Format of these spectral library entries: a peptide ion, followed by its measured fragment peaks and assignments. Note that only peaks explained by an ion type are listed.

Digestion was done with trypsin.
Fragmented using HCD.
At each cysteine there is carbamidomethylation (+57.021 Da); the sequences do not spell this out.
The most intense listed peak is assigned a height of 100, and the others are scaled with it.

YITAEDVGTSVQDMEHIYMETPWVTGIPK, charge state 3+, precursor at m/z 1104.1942
145.097 11 = int(TA-CO)
147.113 8 = y1
173.092 22 = int(TA)
201.087 4 = int(AE)
215.139 6 = int(IT)
226.155 11 = y2-H2O
244.166 91 = y2
245.077 6 = int(ED)
249.160 100 = a2
256.145 8 = int(PW-CO)
268.165 4 = int(GIP)
277.155 48 = b2
284.140 15 = int(PW)
302.135 18 = int(TAE)
316.116 10 = int(AED)
357.250 4 = y3
360.191 19 = b3-H2O
378.203 25 = b3
383.207 12 = int(PWV)
414.270 11 = y4
417.162 32 = int(TAED)
431.229 12 = b4-H2O
449.241 4 = b4
484.259 6 = int(TPWV)
515.319 22 = y5
541.277 11 = int(PWVTG)
560.272 4 = b5-H2O
578.283 6 = b5
614.385 6 = y6
654.361 12 = int(PWVTGI)
675.298 8 = b6-H2O
693.305 15 = b6
774.367 4 = b7-H2O
792.381 5 = b7
836.432 4 = y14++
897.519 29 = y8
998.570 11 = y9
1079.506 4 = y18-NH3++
1088.019 4 = y18++
1127.609 10 = y10
1137.557 4 = y19++
1181.057 6 = y20++
1181.565 11 = y20++ M+1
1231.599 5 = y21++
1251.092 4 = y22-H2O++
1258.649 15 = y11
1260.112 30 = y22++
1309.634 8 = y23++
1367.160 9 = y24++
1421.716 35 = y12
1423.157 5 = y25-NH3++
1431.682 8 = y25++
1467.180 6 = y26++
1517.720 9 = y27++
1518.213 22 = y27++ M+1
1534.808 10 = y13
1535.802 11 = y13 M+1
1622.686 9 = b15-NH3
1671.874 9 = y14
1800.887 5 = y15
2046.958 4 = y17
Confidence in the match: 99%

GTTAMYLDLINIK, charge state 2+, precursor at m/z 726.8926
141.066 8 = b2-H2O
145.097 10 = int(TA-CO)
147.113 17 = y1
155.081 3 = int(TA-H2O)
159.076 9 = b2
173.092 16 = int(TA)
175.090 4 = int(AM-CO)
200.139 14 = int(IN-CO)
201.124 4 = int(LD-CO)
203.085 3 = int(AM)
228.134 13 = int(IN)
229.118 12 = int(LD)
242.113 66 = b3-H2O
249.160 8 = int(YL-CO)
260.124 13 = b3
260.198 12 = y2
267.116 14 = int(MY-CO)
277.156 4 = int(YL)
286.122 4 = int(TAM-H2O)
295.110 8 = int(MY)
303.166 4 = a4
304.132 10 = int(TAM)
313.150 43 = b4-H2O
331.161 20 = b4
341.219 9 = int(LIN)
342.201 18 = int(LDL)
357.212 15 = y3-NH3
374.240 69 = y3
392.182 22 = int(YLD)
444.191 12 = b5-H2O
455.285 4 = int(LDLI)
456.244 20 = int(DLIN)
462.201 5 = b5
487.323 35 = y4
496.298 2 = y8++
505.267 15 = int(YLDL)
523.223 16 = int(MYLD)
600.406 32 = y5
607.255 3 = b6-H2O
715.436 54 = y6
828.519 71 = y7
991.581 100 = y8
1122.621 52 = y9
1193.660 21 = y10
1294.703 4 = y11
Confidence in the match: 99%

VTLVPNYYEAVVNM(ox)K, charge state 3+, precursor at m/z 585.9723
147.113 12 = y1
173.128 46 = a2
183.113 30 = b2-H2O
201.123 46 = b2
294.148 30 = y2
296.197 100 = b3-H2O
300.155 7 = int(EAV)
314.208 52 = b3
344.193 50 = y3-CH4SO
375.167 78 = int(PNY)
385.282 30 = a4
391.167 12 = y3-NH3
408.188 67 = y3
413.277 23 = b4
443.261 56 = y4-CH4SO
507.260 89 = y4
538.229 25 = int(PNYY)
542.327 37 = y5-CH4SO
589.298 10 = y5-NH3
606.323 51 = y5
624.375 10 = b6
640.318 6 = y11-CH4SO++
667.272 22 = int(PNYYE)
672.328 8 = y11++
677.365 70 = y6
738.310 11 = int(PNYYEA)
787.435 24 = b7
806.405 69 = y7
905.475 9 = y8-CH4SO
969.479 27 = y8
Confidence in the match: 99%

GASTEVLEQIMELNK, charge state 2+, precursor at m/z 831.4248
147.113 14 = y1
171.077 28 = int(ST-H2O)
185.165 7 = int(VL-CO)
189.087 6 = int(ST)
198.087 8 = b3-H2O
213.087 11 = int(TE-H2O)
213.160 10 = int(VL)
216.098 10 = b3
228.134 8 = int(LN)
229.119 8 = int(EV)
231.098 20 = int(TE)
240.098 7 = int(EQ-H2O)
243.132 10 = int(LE)
244.129 12 = y2-NH3
258.108 17 = int(EQ)
261.091 15 = int(ME)
261.157 64 = y2
299.135 26 = b4-H2O
300.119 21 = int(STE-H2O)
318.130 10 = int(STE)
330.166 8 = int(TEV)
339.166 7 = int(ELN-H2O)
353.182 16 = int(LEQ-H2O)
357.177 7 = int(ELN)
371.193 29 = int(LEQ)
374.174 15 = int(IME)
374.240 43 = y3
417.199 8 = int(STEV)
418.195 7 = a5
428.180 22 = b5-H2O
446.188 17 = b5
470.262 7 = int(VLEQ)
484.278 7 = int(LEQI)
485.275 14 = y4-H2O
487.262 5 = int(IMEL)
502.235 9 = int(EQIM)
503.283 46 = y4
527.242 14 = b6-H2O
545.254 10 = b6
616.315 8 = y5-H2O
634.322 62 = y5
658.343 8 = b7
747.406 31 = y6
769.379 6 = b8-H2O
787.384 6 = b8
858.441 26 = y7-NH3
875.464 34 = y7
986.493 10 = y8-H2O
1004.507 78 = y8
1100.572 8 = y9-NH3
1117.592 100 = y9
1199.634 5 = y10-NH3
1216.660 61 = y10
1345.704 19 = y11
Confidence in the match: 99%

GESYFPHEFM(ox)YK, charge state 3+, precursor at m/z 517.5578
147.112 14 = y1
159.076 100 = a2
187.071 50 = b2
310.176 16 = y2
364.164 13 = int(PHE)
393.213 5 = y3-CH4SO
398.170 4 = int(SYF)
403.694 29 = y6-CH4SO++
435.694 49 = y6++
452.221 24 = y7-CH4SO++
457.214 11 = y3
484.221 78 = y7++
540.282 15 = y4-CH4SO
557.757 15 = y8++
604.278 25 = y4
669.325 20 = y5-CH4SO
674.294 3 = y10-NH3++
682.804 4 = y10++
733.319 37 = y5
806.382 22 = y6-CH4SO
821.325 6 = int(PHEFM(ox)Y)
870.383 29 = y6
903.437 51 = y7-CH4SO
967.436 50 = y7
1050.501 4 = y8-CH4SO
1051.499 5 = y8-CH4SO M+1
Confidence in the match: 99%